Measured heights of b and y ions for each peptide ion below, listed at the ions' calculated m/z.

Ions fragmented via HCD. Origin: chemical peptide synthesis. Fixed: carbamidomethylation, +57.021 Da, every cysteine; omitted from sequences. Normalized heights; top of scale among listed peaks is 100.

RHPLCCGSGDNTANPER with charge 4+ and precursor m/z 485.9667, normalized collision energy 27
515.257 [100](y(4)) 401.214 [60](y(3)) 627.759 [40](b(11)^2) 586.294 [36](y(5))
570.737 [34](b(10)^2) 294.167 [27](b(2)) 678.283 [21](b(12)^2) 452.524 [15](b(12)^3)
201.111 [13](y(3)^2) 504.304 [11](b(4)) 441.197 [10](b(7)^2) 484.713 [10](b(8)^2)
175.119 [9](y(1)) 664.335 [7](b(5)) 252.656 [6](b(4)^2) 332.671 [5](b(5)^2)
513.224 [5](b(9)^2) 687.342 [5](y(6)) 476.203 [4](b(13)^3) 713.801 [4](b(13)^2)
258.132 [3](y(4)^2) 412.686 [3](b(6)^2) 1140.467 [3](b(10)) 304.162 [2](y(2))
380.827 [2](b(10)^3) 824.365 [2](b(6)) 881.387 [2](b(7)) 293.651 [1](y(5)^2)
968.419 [1](b(8))

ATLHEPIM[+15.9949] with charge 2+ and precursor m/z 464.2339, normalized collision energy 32
166.053 [100](y(1)) 552.278 [42](b(5)) 649.330 [26](b(6)) 423.235 [23](b(4))
762.414 [15](b(7)) 173.092 [14](b(2)) 376.190 [14](y(3)) 279.137 [7](y(2))
755.376 [4](y(6)) 325.169 [3](b(6)^2) 381.711 [3](b(7)^2) 505.233 [2](y(4))
642.292 [2](y(5))

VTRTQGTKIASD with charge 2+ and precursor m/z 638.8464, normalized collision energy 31
493.293 [100](b(9)^2) 528.812 [100](b(10)^2) 872.495 [56](b(8)) 744.400 [50](b(7))
436.751 [29](b(8)^2) 572.328 [28](b(11)^2) 221.077 [25](y(2)) 985.579 [22](b(9))
586.331 [19](b(5)) 292.114 [13](y(3)) 405.198 [10](y(4)) 458.272 [10](b(4))
643.352 [10](b(6)) 533.293 [8](y(5)) 357.224 [7](b(3)) 201.123 [6](b(2))
589.312 [5](y(11)^2) 1056.616 [5](b(10)) 691.362 [4](y(7)) 134.045 [3](y(1))
920.468 [3](y(9)) 372.704 [2](b(7)^2) 538.788 [2](y(10)^2)

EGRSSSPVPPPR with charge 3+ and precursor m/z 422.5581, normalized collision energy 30
466.277 [100](y(4)) 604.269 [36](b(6)) 233.642 [25](y(4)^2) 351.164 [19](b(7)^2)
369.224 [17](y(3)) 800.390 [9](b(8)) 272.172 [5](y(2)) 175.119 [4](y(1))
185.116 [1](y(3)^2) 302.638 [1](b(6)^2) 517.237 [1](b(5)) 565.346 [1](y(5))